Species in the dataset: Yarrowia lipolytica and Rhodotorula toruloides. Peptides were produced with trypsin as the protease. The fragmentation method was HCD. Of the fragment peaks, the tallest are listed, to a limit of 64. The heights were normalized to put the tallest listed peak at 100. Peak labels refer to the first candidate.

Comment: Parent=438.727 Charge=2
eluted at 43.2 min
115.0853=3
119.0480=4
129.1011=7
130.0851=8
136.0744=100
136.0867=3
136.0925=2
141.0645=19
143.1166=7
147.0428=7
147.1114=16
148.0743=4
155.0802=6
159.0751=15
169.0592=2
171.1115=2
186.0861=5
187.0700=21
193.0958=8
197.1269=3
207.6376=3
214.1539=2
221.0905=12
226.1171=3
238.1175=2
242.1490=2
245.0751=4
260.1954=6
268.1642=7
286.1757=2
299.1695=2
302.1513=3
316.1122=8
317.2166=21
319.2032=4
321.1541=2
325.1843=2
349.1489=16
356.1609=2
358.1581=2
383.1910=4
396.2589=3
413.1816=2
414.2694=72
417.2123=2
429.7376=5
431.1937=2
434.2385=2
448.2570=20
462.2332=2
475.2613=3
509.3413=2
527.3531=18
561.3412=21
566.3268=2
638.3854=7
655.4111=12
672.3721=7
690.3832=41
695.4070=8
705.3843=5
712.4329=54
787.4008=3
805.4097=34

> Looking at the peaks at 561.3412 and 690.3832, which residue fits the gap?
Taking the difference yields 129.0420, in agreement with glutamate (E), residue mass 129.0426.

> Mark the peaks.
| m/z | ion |
|---|---|
| 129.1011 | y1-18 |
| 130.0851 | y1-17 |
| 147.1114 | y1 |
| 159.0751 | a2 |
| 169.0592 | b2-18 |
| 187.0700 | b2 |
| 260.1954 | y2 |
| 302.1513 | LMG internal |
| 316.1122 | b3 |
| 317.2166 | y3 |
| 358.1581 | DEL internal |
| 431.1937 | ELMG internal |
| 448.2570 | y4 |
| 561.3412 | y5 |
| 672.3721 | y6-18 |
| 690.3832 | y6 |
| 787.4008 | y7-18 |
| 805.4097 | y7 |

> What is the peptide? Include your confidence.
1. ADELMGIK (very high, 99%)

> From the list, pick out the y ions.
y1, y2, y3, y4, y5, y6 and y7.

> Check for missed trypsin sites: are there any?
There are none.

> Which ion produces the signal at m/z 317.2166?
m/z 317.2166 represents y3, namely the last 3 residues (GIK), charge 1+.